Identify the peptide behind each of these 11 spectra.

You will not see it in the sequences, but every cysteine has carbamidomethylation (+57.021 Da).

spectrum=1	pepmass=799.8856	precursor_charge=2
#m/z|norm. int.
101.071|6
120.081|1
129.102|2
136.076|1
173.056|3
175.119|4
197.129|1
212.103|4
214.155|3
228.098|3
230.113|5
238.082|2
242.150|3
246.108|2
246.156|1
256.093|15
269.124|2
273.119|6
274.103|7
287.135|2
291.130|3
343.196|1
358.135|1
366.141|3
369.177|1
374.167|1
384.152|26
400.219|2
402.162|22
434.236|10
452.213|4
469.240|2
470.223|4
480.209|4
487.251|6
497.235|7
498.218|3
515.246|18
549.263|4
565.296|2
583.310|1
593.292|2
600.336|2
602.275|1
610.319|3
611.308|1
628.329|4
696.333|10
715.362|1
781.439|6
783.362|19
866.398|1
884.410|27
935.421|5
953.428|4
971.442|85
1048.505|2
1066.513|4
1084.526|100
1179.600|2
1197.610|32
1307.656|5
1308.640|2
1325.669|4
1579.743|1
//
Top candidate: DGTQILSTSFDSTAR
Match probability: 99%
Calculated mass: 1597.7584 Da | Bond coverage: 12 of 14 | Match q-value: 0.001 | Neutral mass: 1597.757 Da
Interpreted peaks: imm Q = 101.071, imm F = 120.081, b2 = 173.056, y1 = 175.119, internal TQ-H2O = 212.103, internal QI-CO = 214.155, internal TQ = 230.113, internal QI = 242.150, a3 = 246.108, y2 = 246.156, b3-H2O = 256.093, internal GTQ-H2O = 269.124, b3 = 274.103, internal GTQ = 287.135, internal TQI = 343.196, a4 = 374.167, b4-H2O = 384.152, internal GTQI = 400.219, b4 = 402.162, y4 = 434.236, a5 = 487.251, b5-H2O = 497.235, b5-NH3 = 498.218, b5 = 515.246, y5 = 549.263, a6 = 600.336, b6-H2O = 610.319, b6-NH3 = 611.308, b6 = 628.329, y6 = 696.333, b7 = 715.362, y7 = 783.362, y8-H2O = 866.398, y8 = 884.410, y9-H2O = 953.428, y9 = 971.442, y10-H2O = 1066.513, y10 = 1084.526, y11-H2O = 1179.600, y11 = 1197.610, y12-H2O = 1307.656, y12-NH3 = 1308.640, y12 = 1325.669

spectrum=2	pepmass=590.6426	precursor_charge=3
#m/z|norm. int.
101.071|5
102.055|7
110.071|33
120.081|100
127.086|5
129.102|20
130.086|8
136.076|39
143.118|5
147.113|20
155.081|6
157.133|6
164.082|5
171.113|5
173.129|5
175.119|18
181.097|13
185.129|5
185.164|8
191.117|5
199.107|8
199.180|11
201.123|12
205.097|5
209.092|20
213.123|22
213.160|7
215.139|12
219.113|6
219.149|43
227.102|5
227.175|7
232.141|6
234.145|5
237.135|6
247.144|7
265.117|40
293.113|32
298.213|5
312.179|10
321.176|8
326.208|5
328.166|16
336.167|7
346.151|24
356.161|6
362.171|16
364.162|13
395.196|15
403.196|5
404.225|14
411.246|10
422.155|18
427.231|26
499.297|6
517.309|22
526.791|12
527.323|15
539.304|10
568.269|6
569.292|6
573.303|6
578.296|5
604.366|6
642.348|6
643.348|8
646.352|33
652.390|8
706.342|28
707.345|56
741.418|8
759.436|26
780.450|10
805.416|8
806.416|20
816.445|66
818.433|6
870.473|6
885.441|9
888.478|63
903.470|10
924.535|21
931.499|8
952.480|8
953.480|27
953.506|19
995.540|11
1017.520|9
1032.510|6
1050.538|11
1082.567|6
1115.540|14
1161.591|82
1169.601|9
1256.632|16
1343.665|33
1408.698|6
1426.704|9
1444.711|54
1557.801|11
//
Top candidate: (ac)-AVITSSSSSQQLQVHR
Match probability: 99%
Calculated mass: 1768.9068 Da | Bond coverage: 13 of 15 | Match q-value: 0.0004 | Neutral mass: 1768.906 Da
Interpreted peaks: imm Q = 101.071, imm H = 110.071, y1 = 175.119, a2 = 185.129, b2 = 213.123, a3 = 298.213, y2 = 312.179, b3 = 326.208, y3 = 411.246, y4 = 539.304, y5 = 652.390, y6 = 780.450, y8 = 995.540, y9 = 1082.567, y10 = 1169.601, y11 = 1256.632, y12 = 1343.665, y13-H2O = 1426.704, y13 = 1444.711, y14 = 1557.801

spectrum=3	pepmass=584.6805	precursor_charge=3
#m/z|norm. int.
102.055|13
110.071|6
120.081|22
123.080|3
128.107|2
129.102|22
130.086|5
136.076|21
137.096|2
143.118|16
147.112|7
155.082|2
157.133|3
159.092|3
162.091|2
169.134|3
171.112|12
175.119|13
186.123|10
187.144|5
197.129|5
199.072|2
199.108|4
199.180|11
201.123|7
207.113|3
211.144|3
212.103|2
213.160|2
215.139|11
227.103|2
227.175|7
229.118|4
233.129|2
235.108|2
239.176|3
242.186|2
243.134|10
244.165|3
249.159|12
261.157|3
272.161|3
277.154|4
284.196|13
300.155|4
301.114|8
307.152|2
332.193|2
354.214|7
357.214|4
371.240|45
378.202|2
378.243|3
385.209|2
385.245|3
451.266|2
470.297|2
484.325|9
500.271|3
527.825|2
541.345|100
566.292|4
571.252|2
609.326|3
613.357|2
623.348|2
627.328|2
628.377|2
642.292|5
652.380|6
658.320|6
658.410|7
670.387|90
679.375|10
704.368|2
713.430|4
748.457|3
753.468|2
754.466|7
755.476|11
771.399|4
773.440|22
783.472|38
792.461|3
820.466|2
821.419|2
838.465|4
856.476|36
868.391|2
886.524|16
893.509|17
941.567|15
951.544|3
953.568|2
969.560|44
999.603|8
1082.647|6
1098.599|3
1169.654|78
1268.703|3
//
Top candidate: LKDLLDTGLLEGLPVR
Match probability: 99%
Calculated mass: 1751.0193 Da | Bond coverage: 12 of 15 | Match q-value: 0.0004 | Neutral mass: 1751.020 Da
Interpreted peaks: imm E = 102.055, internal GL-CO = 143.118, internal PV-CO = 169.134, internal GL = 171.112, y1 = 175.119, y3^2 = 186.123, internal PV = 197.129, internal LL-CO = 199.180, internal DL-CO = 201.123, internal LP = 211.144, internal LE-CO = 215.139, internal LL = 227.175, internal DL = 229.118, b2 = 242.186, internal LE = 243.134, internal TGL = 272.161, internal GLL = 284.196, internal LEG = 300.155, y3-NH3 = 354.214, b3 = 357.214, y3 = 371.240, internal TGLL = 385.245, b4 = 470.297, y4 = 484.325, y5 = 541.345, y6-H2O = 652.380, y6 = 670.387, y7 = 783.472, b8-H2O = 838.465, b8 = 856.476, a9 = 941.567, b9-H2O = 951.544, y9 = 953.568, b9 = 969.560, b10 = 1082.647, y11 = 1169.654, b12 = 1268.703

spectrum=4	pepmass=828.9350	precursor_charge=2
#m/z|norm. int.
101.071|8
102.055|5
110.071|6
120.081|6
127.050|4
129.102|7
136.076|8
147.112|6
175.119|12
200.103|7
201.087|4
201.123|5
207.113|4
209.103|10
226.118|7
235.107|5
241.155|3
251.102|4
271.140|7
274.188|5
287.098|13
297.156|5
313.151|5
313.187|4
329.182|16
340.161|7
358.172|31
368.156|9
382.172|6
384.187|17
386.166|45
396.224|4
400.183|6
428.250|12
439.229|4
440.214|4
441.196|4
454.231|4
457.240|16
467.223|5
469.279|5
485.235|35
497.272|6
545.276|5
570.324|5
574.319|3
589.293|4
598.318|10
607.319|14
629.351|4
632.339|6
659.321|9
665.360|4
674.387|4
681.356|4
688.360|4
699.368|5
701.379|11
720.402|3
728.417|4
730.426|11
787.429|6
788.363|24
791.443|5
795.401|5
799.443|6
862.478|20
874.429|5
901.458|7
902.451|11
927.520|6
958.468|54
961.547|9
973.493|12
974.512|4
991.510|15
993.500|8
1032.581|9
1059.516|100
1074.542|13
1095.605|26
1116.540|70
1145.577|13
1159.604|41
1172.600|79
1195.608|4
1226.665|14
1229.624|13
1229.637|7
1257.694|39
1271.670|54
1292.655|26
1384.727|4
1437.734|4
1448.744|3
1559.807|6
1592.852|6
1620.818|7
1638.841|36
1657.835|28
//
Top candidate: NGGGVVITGIENGGNAAR at M+1
Match probability: 90%
Calculated mass: 1654.8387 Da | Bond coverage: 8 of 17 | Neutral mass: 1655.855 Da (M+1 peak)
Interpreted peaks: imm E = 102.055, y1 = 175.119, internal GGGV = 271.140, internal GGVV = 313.187, b5-NH3 = 368.156, b6-NH3 = 467.223, y6 = 545.276, y7 = 659.321, b8-NH3 = 681.356, y8 = 788.363, y10 = 958.468, y11 = 1059.516, y12 = 1172.600, y13 = 1271.670

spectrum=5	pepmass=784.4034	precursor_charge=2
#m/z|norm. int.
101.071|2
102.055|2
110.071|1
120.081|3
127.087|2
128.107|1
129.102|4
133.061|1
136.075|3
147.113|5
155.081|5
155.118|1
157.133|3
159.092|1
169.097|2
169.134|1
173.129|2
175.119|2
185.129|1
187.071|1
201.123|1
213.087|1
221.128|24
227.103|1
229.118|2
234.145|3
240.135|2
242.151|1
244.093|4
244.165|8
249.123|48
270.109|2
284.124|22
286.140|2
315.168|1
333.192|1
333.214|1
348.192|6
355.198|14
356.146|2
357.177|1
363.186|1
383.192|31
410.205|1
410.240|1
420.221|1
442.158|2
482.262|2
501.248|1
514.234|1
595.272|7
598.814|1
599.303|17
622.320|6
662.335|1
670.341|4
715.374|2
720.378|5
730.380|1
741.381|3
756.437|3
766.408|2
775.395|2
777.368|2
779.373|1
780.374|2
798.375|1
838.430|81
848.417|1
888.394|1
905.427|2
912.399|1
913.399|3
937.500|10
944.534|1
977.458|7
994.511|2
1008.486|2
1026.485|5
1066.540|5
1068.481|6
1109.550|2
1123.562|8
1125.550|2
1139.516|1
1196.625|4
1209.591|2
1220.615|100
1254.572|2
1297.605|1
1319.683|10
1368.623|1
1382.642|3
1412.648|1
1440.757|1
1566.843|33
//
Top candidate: TFVPGEVPAAPEEPK
Match probability: 99%
Calculated mass: 1566.7930 Da | Bond coverage: 10 of 14 | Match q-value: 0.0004 | Neutral mass: 1566.792 Da
Interpreted peaks: imm E = 102.055, imm F = 120.081, internal PG-CO = 127.087, y1-H2O = 129.102, y1 = 147.113, internal PG = 155.081, internal PA = 169.097, internal GE = 187.071, internal EV-CO = 201.123, a2 = 221.128, internal PE = 227.103, internal EV = 229.118, internal PAA = 240.135, y2 = 244.165, b2 = 249.123, internal PGE = 284.124, internal GEV = 286.140, b3 = 348.192, y3-H2O = 355.198, internal PEE = 356.146, internal VPGE = 383.192, internal PAAPEE = 595.272, y5 = 599.303, y6 = 670.341, b7 = 730.380, y7 = 741.381, precursor-H2O^2 = 775.395, y8 = 838.430, y9 = 937.500, y11 = 1123.562, y12 = 1220.615, y13 = 1319.683

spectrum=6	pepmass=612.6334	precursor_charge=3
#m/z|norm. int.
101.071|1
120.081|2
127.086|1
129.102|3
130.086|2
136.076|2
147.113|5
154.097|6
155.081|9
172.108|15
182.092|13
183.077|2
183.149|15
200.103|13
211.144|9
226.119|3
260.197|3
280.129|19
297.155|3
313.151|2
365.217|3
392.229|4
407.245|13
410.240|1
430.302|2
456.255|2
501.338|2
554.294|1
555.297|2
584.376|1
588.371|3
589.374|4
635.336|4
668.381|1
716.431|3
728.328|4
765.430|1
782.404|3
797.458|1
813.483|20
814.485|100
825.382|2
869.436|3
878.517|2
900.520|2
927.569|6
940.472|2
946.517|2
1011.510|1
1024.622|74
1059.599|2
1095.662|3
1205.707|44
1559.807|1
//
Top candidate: M(ox)EPPISGPAASFGTSATAK
Match probability: 90%
Calculated mass: 1834.8771 Da | Bond coverage: 8 of 18 | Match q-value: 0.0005 | Neutral mass: 1834.878 Da
Interpreted peaks: imm F = 120.081, y1-H2O = 129.102, y1-NH3 = 130.086, y1 = 147.113, y7 = 635.336, b7 = 728.328, y8 = 782.404, b8 = 825.382, y9 = 869.436, y10 = 940.472, y11 = 1011.510, y17 = 1559.807

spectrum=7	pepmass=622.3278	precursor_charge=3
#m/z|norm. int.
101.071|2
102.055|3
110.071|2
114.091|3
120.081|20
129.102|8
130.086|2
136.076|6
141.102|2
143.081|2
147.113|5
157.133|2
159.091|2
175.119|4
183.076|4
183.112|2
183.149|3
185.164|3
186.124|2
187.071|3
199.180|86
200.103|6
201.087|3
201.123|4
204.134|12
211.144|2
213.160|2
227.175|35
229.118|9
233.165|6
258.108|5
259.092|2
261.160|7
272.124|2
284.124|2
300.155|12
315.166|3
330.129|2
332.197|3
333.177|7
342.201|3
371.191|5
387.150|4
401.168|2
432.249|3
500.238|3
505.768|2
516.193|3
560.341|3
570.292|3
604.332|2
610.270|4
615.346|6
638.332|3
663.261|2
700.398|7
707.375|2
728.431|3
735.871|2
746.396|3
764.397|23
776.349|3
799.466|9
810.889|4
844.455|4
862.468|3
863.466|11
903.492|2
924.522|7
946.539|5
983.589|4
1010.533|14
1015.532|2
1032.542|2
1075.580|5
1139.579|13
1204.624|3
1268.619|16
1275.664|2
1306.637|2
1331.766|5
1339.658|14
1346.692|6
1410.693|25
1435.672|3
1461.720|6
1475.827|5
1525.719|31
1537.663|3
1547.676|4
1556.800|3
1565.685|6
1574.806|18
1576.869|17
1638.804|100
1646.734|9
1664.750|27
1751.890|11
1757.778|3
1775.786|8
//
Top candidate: LILDAAEEFVGM(ox)KVEGK
Match probability: 99%
Calculated mass: 1863.9652 Da | Bond coverage: 16 of 16 | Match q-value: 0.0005 | Neutral mass: 1863.962 Da
Interpreted peaks: imm E = 102.055, imm F = 120.081, y1-H2O = 129.102, y1-NH3 = 130.086, internal AA = 143.081, y1 = 147.113, internal AE-H2O = 183.076, y2-H2O = 186.124, internal DA = 187.071, a2 = 199.180, internal AE = 201.087, internal LD-CO = 201.123, y2 = 204.134, b2 = 227.175, internal LD = 229.118, internal DAA = 258.108, internal EE = 259.092, internal AAE = 272.124, internal LDA = 300.155, y3-H2O = 315.166, internal AEE = 330.129, y3 = 333.177, internal ILD = 342.201, internal LDAA = 371.191, internal DAAE = 387.150, internal AAEE = 401.168, y4 = 432.249, y9^2 = 505.768, y5 = 560.341, y10^2 = 570.292, y7-CH4SO = 700.398, y6 = 707.375, y7 = 764.397, y8-CH4SO = 799.466, y8 = 863.466, y9-CH4SO = 946.539, y9 = 1010.533, y10-CH4SO = 1075.580, y10 = 1139.579, y11-CH4SO = 1204.624, y11 = 1268.619, y12-CH4SO = 1275.664, y12 = 1339.658, y13-CH4SO = 1346.692, y13 = 1410.693, y14-CH4SO = 1461.720, y14 = 1525.719, y15-CH4SO = 1574.806, y15 = 1638.804, y16 = 1751.890

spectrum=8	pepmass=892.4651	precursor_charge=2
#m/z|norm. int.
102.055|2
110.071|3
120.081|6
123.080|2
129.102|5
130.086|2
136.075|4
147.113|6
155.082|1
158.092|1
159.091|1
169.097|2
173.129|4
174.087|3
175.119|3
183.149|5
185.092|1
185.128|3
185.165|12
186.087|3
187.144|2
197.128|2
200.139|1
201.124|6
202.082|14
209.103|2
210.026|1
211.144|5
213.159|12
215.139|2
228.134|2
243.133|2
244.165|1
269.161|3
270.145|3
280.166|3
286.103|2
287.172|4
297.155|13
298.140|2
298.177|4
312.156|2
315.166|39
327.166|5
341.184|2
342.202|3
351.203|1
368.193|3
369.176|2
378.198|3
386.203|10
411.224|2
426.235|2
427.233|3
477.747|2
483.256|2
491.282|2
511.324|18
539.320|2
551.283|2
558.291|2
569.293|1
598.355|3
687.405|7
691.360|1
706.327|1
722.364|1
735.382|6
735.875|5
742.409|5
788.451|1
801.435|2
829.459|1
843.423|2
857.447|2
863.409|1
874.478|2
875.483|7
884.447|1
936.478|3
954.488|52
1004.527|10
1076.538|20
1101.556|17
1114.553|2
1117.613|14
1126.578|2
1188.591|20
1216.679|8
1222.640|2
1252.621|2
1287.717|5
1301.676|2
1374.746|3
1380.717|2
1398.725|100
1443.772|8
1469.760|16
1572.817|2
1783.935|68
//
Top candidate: NSIAPLSFPDGSSPPAVK
Match probability: 99%
Calculated mass: 1782.9152 Da | Bond coverage: 11 of 17 | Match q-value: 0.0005 | Neutral mass: 1782.916 Da
Interpreted peaks: imm F = 120.081, y1-H2O = 129.102, y1-NH3 = 130.086, y1 = 147.113, internal AP = 169.097, internal SI-CO = 173.129, a2 = 174.087, internal PL-CO = 183.149, internal SP = 185.092, internal IA = 185.128, internal SI = 201.124, b2 = 202.082, internal PL = 211.144, internal PLS-H2O = 280.166, a3 = 287.172, b3-H2O = 297.155, b3-NH3 = 298.140, internal PLS = 298.177, b3 = 315.166, b4-H2O = 368.193, b4-NH3 = 369.176, b4 = 386.203, y10^2 = 477.747, b5 = 483.256, y5 = 511.324, y11^2 = 551.283, y6 = 598.355, y14-NH3^2 = 691.360, y15^2 = 735.382, y8 = 742.409, y10-H2O = 936.478, y10 = 954.488, y11 = 1101.556, y12 = 1188.591, y13 = 1301.676, y14-H2O = 1380.717, y14 = 1398.725, y15 = 1469.760

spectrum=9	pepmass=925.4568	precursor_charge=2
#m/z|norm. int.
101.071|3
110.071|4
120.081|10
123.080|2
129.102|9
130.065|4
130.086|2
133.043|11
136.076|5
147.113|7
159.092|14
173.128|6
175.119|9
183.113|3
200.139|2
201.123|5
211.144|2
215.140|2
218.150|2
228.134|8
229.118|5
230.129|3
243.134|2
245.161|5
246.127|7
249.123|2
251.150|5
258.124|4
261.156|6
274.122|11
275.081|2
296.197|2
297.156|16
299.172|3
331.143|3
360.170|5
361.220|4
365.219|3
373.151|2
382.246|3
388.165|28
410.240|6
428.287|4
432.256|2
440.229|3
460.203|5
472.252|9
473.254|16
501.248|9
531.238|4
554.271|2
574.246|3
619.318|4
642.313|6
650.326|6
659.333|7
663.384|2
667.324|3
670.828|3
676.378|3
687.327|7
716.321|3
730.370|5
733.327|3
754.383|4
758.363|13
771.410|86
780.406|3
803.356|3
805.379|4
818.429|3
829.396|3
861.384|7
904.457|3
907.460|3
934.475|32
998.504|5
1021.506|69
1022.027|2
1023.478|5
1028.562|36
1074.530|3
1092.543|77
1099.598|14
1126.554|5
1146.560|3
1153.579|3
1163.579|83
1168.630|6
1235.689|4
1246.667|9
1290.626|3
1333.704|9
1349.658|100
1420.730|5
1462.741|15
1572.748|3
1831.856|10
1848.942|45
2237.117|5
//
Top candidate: GGICIWAASYPGNAASVR
Match probability: 99%
Calculated mass: 1848.8941 Da | Bond coverage: 11 of 17 | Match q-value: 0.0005 | Neutral mass: 1848.899 Da
Interpreted peaks: imm C(cam) = 133.043, imm Y = 136.076, imm W = 159.092, y1 = 175.119, a3 = 200.139, b3 = 228.134, internal WA-CO = 230.129, internal IC-CO = 246.127, internal WA = 258.124, internal IC = 274.122, internal GIC = 331.143, a4 = 360.170, y3 = 361.220, b4 = 388.165, y4 = 432.256, internal CIW = 460.203, a5 = 473.254, b5 = 501.248, internal CIWA = 531.238, a6 = 659.333, b6 = 687.327, a7 = 730.370, y8-NH3 = 754.383, b7 = 758.363, y8 = 771.410, b8 = 829.396, y9 = 934.475, y10 = 1021.506, y11-H2O = 1074.530, y11 = 1092.543, y12-NH3 = 1146.560, y12 = 1163.579, y13 = 1349.658, y14 = 1462.741

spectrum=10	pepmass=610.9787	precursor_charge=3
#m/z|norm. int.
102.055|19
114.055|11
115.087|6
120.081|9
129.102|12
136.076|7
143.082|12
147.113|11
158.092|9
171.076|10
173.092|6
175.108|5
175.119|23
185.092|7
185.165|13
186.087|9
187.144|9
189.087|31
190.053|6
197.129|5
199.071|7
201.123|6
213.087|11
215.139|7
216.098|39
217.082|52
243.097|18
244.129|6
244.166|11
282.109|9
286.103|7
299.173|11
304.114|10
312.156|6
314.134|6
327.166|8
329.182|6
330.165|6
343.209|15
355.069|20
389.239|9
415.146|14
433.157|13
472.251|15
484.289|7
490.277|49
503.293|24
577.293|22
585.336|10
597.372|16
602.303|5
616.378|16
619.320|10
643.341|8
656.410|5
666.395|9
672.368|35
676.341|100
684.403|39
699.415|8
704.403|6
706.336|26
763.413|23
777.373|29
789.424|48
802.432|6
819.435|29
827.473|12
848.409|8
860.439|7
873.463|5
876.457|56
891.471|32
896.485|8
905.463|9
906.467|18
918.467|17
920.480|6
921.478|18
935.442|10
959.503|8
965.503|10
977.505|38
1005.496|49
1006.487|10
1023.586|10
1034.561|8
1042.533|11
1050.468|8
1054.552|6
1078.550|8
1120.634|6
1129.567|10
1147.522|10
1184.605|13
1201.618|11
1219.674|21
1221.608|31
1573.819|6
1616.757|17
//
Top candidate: RVVEISPDSAAESSIDR
Match probability: 99%
Calculated mass: 1829.9119 Da | Bond coverage: 10 of 16 | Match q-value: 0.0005 | Neutral mass: 1829.914 Da
Interpreted peaks: imm E = 102.055, b2-NH3^2 = 120.081, y1-NH3 = 158.092, y1 = 175.119, y4-H2O = 472.251, b4 = 484.289, y5 = 577.293, b5 = 597.372, a6 = 656.410, b6-H2O = 666.395, b6 = 684.403, y6 = 706.336, y7 = 777.373, y8 = 848.409, b8 = 896.485, y9 = 935.442, b9-H2O = 965.503, y10 = 1050.468, b10 = 1054.552, y11 = 1147.522

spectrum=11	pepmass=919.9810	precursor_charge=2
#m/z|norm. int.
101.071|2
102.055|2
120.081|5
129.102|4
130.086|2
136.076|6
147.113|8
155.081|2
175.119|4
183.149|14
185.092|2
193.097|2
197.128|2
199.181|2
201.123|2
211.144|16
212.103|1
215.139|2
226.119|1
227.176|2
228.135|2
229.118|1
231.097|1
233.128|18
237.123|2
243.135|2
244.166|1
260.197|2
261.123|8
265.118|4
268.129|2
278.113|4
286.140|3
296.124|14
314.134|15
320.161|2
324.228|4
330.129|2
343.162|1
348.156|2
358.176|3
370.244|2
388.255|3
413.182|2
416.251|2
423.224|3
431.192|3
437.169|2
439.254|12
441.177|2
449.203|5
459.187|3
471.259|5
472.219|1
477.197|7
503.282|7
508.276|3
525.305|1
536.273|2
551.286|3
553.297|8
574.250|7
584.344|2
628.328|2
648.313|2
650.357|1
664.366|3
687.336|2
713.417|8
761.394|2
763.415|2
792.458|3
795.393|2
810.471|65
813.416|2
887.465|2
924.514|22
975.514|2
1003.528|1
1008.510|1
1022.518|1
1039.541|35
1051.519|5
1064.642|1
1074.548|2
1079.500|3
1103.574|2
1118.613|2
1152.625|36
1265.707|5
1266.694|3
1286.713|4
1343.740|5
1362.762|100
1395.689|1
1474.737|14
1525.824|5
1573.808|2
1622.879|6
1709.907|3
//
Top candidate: (ac)-SSPYPIIDNPPIDQLK
Match probability: 99%
Calculated mass: 1837.9462 Da | Bond coverage: 14 of 15 | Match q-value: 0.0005 | Neutral mass: 1837.947 Da
Interpreted peaks: imm Q = 101.071, a1 = 102.055, y1-H2O = 129.102, y1-NH3 = 130.086, imm Y = 136.076, y1 = 147.113, internal PI-CO = 183.149, internal SP = 185.092, internal II-CO = 199.181, internal ID-CO = 201.123, internal PI = 211.144, internal NP = 212.103, internal II = 227.176, internal ID = 229.118, internal PY-CO = 233.128, y2 = 260.197, internal PY = 261.123, a3 = 286.140, b3-H2O = 296.124, b3 = 314.134, internal PII = 324.228, internal IDN = 343.162, internal SPY = 348.156, internal PYP = 358.176, y3-H2O = 370.244, y3 = 388.255, internal PPID = 423.224, internal PIID = 439.254, a4 = 449.203, b4-H2O = 459.187, internal PYPI = 471.259, b4 = 477.197, y4 = 503.282, internal PIIDN = 553.297, b5 = 574.250, internal PYPII = 584.344, internal PPIDQL = 664.366, b6 = 687.336, y6 = 713.417, y13^2 = 763.415, y7-H2O = 792.458, y7 = 810.471, y8 = 924.514, y9-NH3 = 1022.518, y9 = 1039.541, y10 = 1152.625, y11 = 1265.707, y12 = 1362.762, y13 = 1525.824, y14 = 1622.879, y15 = 1709.907

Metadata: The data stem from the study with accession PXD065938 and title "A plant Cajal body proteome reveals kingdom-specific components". The biological material was derived from Nicotiana benthamiana. Digestion: trypsin. These are deconvoluted peaks, so an ion of higher charge, the precursor included, can appear at its 1+ m/z.